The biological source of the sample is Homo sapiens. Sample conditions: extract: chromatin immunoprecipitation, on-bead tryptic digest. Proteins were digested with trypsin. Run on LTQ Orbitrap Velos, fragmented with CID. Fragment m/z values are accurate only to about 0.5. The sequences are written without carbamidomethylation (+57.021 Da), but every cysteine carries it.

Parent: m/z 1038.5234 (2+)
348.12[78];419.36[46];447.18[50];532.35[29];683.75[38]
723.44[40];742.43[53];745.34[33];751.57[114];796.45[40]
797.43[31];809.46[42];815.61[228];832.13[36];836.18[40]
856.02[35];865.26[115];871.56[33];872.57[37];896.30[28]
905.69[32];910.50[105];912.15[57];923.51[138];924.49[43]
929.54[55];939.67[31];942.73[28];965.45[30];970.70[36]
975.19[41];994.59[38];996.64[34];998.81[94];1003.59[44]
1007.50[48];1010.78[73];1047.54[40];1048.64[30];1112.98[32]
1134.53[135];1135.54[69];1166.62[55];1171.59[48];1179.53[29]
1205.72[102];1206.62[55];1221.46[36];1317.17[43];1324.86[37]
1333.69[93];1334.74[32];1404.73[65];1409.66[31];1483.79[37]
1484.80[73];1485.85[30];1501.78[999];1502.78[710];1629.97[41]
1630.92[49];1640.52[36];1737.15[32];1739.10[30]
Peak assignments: y3 = 419.36, y4 = 532.35, y6 = 809.46, y7 = 910.50, y8 = 1047.54, y9 = 1134.53, y10 = 1205.72, y11 = 1333.69, y12 = 1404.73, y13 = 1501.78, y13^2 = 751.57, y14^2 = 815.61, y15^2 = 865.26, y16^2 = 929.54, b3 = 348.12, b4 = 447.18, b8 = 871.56, b11 = 1166.62, y13-18 = 1483.79, y13-17 = 1484.80, y8 13C = 1048.64, y9 13C = 1135.54, y10 13C = 1206.62, y11 13C = 1334.74, y13-17 13C = 1485.85, y13 13C = 1502.78
Suggested sequence: SMEVKPAQASHTNYLLMR, almost certain
Mods: none; Formula: C89H146N26O27S2; Monoisotopic mass: 2075.0292 Da; Precursor error: +1.5 ppm; Bond coverage: 13 of 17; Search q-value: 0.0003; From protein: General transcription factor 3C polypeptide 1 (GTF3C1, Q12789); Protein positions: 1632-1649